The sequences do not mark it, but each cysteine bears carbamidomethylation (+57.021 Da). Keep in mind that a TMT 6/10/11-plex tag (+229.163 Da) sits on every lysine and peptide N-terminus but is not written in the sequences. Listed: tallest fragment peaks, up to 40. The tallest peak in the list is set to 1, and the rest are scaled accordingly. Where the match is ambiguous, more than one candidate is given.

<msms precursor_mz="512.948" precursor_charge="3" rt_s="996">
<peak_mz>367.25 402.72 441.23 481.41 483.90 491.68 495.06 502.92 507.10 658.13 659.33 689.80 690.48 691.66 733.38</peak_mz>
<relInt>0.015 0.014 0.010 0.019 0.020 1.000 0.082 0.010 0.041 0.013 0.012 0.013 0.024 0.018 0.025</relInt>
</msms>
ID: RPM[Oxidation]SSPEMK (probable, 90%)
PTMs: oxidation on M3
Bond coverage: 1 of 8
From protein: Host cell factor 1 (HCFC1, P51610)
Position in protein: 2016-2024
Taxon: Homo sapiens
Neutral mass: 1535.822 Da
Order not fixed by the main ion series: R1-S5, P6-K9
Identified fragments: y4 733.38

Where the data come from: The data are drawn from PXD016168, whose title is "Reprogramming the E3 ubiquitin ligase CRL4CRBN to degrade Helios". The sample is from Homo sapiens. Sample details: run type: fraction series; strain: Jurkat; material: cells; health: T-cell acute lymphoblastic leukemia cell line; time: 4 hours; tmt channels: vehicle (DMSO) x3, ALV1 1 µM, ALV2 1 µM; fraction: 7. Enzymatic digestion was performed using trypsin. Mass spectrometer: Orbitrap Fusion Lumos. Fragmentation method: CID. Fragments were measured at unit resolution, so match them within 0.5 m/z.